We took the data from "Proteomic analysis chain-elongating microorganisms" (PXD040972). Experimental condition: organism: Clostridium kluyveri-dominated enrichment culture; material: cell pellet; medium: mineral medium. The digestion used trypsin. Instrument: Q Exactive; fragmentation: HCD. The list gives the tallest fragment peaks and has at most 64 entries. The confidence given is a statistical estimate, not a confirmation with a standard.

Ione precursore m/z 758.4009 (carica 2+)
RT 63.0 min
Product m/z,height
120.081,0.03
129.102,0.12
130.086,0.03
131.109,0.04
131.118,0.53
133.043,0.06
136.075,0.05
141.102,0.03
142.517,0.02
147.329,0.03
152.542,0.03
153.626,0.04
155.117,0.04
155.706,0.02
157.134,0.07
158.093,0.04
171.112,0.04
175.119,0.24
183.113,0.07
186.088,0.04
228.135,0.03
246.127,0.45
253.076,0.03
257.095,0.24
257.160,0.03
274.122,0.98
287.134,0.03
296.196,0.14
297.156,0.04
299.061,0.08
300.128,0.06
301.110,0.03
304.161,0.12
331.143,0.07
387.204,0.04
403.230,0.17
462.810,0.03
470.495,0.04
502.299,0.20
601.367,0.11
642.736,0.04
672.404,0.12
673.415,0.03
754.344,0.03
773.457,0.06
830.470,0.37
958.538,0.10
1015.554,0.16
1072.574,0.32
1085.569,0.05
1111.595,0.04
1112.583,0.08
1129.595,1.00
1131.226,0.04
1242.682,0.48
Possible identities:
* LC(+57.02)IGGGQGTAVVVER (prob. 0.99)
PTMs: carbamidomethylation on C2
Chemical formula: C63H110N20O21S
Mass error: -0.2 ppm
Explained intensity: 72%
Precursor neutral mass: 1514.787 Da
Cleavage: one end was not made by the enzyme
Order taken from the database: L1-C2
Peak identities: 133.04 -> imm(C(cam)), 158.09 -> y1-NH3, 171.11 -> internal IG, 175.12 -> y1, 186.09 -> internal GQ, 228.14 -> internal IGG, 246.13 -> a2, 274.12 -> b2, 287.13 -> y2-NH3, 300.13 -> internal GGGQ, 304.16 -> y2, 331.14 -> internal C(+57.02)IG, 387.20 -> b3, 403.23 -> y3, 502.30 -> y4, 601.37 -> y5, 672.40 -> y6, 773.46 -> y7, 830.47 -> y8, 958.54 -> y9, 1015.55 -> y10, 1072.57 -> y11, 1111.60 -> y12-H2O, 1129.60 -> y12, 1242.68 -> y13